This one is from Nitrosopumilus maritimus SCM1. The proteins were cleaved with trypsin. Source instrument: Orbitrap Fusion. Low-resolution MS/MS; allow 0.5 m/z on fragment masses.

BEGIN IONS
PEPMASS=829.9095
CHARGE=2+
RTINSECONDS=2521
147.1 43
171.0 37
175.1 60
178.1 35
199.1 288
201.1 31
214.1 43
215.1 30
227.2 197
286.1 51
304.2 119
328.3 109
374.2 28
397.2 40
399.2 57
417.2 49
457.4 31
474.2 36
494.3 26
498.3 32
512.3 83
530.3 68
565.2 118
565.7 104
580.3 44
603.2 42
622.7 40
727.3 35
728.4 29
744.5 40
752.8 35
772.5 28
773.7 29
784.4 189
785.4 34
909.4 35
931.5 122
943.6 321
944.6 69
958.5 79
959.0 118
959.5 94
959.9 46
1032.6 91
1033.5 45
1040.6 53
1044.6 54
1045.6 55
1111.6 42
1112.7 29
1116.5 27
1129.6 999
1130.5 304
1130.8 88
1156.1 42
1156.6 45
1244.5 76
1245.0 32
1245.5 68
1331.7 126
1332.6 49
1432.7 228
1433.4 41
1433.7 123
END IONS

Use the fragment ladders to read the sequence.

The 2+ precursor ion, m/z 829.9095, has neutral mass 1657.804 Da.

Stepping through the y ions from the C-terminus, beginning from water plus a proton (19.018):
y1 175.1: +156.1 = R
y2 304.2: +129.1 = E
y4 580.3: +276.1 = maybe E + F, or E + M(+15.99), or L/I + Y; order not shown
y5 727.3: +147.0 = F
y6 784.4: +57.1 = G
y7 931.5: +147.1 = F
y8 1032.6: +101.1 = T
y9 1129.6: +97.0 = P
y10 1244.5: +114.9 = D
y11 1331.7: +87.2 = S
y12 1432.7: +101.0 = T
Last y ion to whole peptide (MH+): 226.1 = maybe E + P, or L/I + L/I; order not shown

b-ion series, N-terminus onward, starting at 1.007 (a proton):
b2 227.2: +226.2 = maybe E + P, or L/I + L/I; order not shown
b3 328.3: +101.1 = T
b5 530.3: +202.0 = maybe A + M, or D + S, or T + T; order not shown
b7 728.4: +198.1 = maybe P + T, or V + V; order not shown

Result: [226.2]TSDPTFGF[276.1]ER, incomplete where a mass is shown.

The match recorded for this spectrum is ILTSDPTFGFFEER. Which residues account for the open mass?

226.2 Da is IL, whose residues add up to 226.168.
276.1 Da is FE, whose residues add up to 276.111.
Total: 1657.799 Da calculated, 1657.804 Da from the precursor.

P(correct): 0.99
What each peak is: 175.1 [y(1)] | 304.2 [y(2)] | 580.3 [y(4)] | 727.3 [y(5)] | 784.4 [y(6)] | 931.5 [y(7)] | 1032.6 [y(8)] | 1129.6 [y(9)] | 565.2 [y(9)(2+)] | 1244.5 [y(10)] | 1331.7 [y(11)] | 1432.7 [y(12)] | 227.2 [b(2)] | 328.3 [b(3)] | 530.3 [b(5)] | 728.4 [b(7)] | 286.1 [y(2)-18] | 1111.6 [y(9)-18] | 397.2 [b(4)-18] | 512.3 [b(5)-18] | 199.1 [a(2)] | 785.4 [y(6) M+1] | 1033.5 [y(8) M+1] | 1112.7 [y(9)-18 M+1] | 1130.5 [y(9) M+1] | 1332.6 [y(11) M+1]